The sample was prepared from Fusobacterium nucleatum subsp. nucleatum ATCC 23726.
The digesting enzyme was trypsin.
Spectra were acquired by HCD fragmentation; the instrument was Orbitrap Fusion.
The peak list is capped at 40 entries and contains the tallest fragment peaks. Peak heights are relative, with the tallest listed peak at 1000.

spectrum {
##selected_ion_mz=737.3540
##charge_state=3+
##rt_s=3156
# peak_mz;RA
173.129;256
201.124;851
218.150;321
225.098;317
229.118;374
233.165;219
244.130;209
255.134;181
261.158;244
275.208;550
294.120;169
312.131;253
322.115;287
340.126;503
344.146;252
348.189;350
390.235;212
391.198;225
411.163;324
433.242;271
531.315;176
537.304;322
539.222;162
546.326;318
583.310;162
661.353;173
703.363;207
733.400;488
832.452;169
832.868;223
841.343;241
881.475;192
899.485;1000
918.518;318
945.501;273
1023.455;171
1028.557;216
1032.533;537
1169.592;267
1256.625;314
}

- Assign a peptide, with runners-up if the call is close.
  1) N(deam)SHAGATSNISHSGNIDLSQAK [highly likely]

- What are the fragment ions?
  y2 +AK = 218.150, y4 +SQ = 433.242, y5 +L = 546.326, y6 +D = 661.353, y9 +GNI = 945.501, y10 +S = 1032.533, y11 +H = 1169.592, y12 +S = 1256.625, b3 +N(deam)SH = 340.126, b4 +A = 411.163, b6 +GA = 539.222, b9 +TSN = 841.343, b17++ = 832.868, y2-NH3 = 201.124, b3-H2O = 322.115, b11-H2O = 1023.455, a3 = 312.131, internal-SH = 225.098, internal-ID = 229.118

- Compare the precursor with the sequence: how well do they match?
  The calculated m/z is 737.3526, so the error is +1.9 ppm.

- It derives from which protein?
  Autotransporter beta-domain protein (HMPREF0397_1283, D5RDJ8), residues 1152 to 1173.

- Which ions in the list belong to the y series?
  y2, y4, y5, y6, y9, y10, y11 and y12.